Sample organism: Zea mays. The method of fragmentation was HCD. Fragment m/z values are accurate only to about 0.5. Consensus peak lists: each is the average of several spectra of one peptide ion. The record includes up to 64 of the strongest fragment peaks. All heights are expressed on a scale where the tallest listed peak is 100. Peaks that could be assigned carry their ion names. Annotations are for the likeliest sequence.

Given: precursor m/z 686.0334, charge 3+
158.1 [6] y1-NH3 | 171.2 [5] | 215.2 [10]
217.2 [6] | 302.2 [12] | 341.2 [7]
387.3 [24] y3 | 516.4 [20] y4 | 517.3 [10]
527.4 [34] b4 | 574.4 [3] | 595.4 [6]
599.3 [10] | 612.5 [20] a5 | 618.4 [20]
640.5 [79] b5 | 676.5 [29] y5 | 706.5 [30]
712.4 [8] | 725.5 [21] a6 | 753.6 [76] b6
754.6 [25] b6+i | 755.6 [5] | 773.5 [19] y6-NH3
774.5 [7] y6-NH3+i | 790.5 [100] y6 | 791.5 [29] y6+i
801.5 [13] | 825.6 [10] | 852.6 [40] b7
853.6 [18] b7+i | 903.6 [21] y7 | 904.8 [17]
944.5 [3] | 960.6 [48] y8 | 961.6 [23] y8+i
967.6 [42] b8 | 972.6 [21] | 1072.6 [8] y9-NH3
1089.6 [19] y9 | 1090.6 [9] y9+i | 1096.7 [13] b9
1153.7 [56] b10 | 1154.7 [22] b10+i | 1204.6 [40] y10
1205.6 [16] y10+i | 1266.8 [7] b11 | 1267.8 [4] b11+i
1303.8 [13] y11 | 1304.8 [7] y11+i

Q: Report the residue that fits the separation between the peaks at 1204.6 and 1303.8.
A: A difference of 99.2 is observed; it matches valine (V), residue mass 99.1.

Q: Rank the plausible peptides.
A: RLEQLLVDEGINC[+57.0215]EIVR
Estimated confidence: 99%
Not ruled out: -

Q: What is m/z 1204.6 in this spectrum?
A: The ion y10 accounts for m/z 1204.6: the last 10 residues (DEGINCEIVR), charge 1+.